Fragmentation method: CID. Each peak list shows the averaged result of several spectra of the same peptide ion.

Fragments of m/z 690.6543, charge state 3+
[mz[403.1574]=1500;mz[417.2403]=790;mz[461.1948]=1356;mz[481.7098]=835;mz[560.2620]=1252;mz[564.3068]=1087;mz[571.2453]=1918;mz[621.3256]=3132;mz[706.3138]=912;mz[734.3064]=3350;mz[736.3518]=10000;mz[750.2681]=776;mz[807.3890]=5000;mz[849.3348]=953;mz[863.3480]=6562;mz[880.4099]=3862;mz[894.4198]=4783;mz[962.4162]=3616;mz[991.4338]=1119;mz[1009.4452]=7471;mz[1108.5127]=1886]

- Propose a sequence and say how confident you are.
  IEC[Carbamidomethyl]PAYEVVDSAN[Deamidated]GFEIR (confidence 99%)

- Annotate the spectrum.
  y6 (736.3518) | y9 (1009.4452) | b7 (863.3480) | y7 (807.3890) | y8 (894.4198) | b8 (962.4162) | b6 (734.3064) | y5 (621.3256) | b5 (571.2453) | y10 (1108.5127) | b3 (403.1574) | internal PAYE (461.1948) | internal PAYEV (560.2620) | y9-H2O (991.4338) | y4 (564.3068) | a6 (706.3138) | y3 (417.2403)

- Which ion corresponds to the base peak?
  It is y6 at m/z 736.3518: the last 6 residues (NGFEIR), charge 1+.

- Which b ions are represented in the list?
  b3, b5, b6, b7 and b8.

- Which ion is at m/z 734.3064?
  m/z 734.3064 is due to b6, that is, the first 6 residues (IECPAY), charge 1+.

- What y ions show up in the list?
  y3, y4, y5, y6, y7, y8, y9 and y10.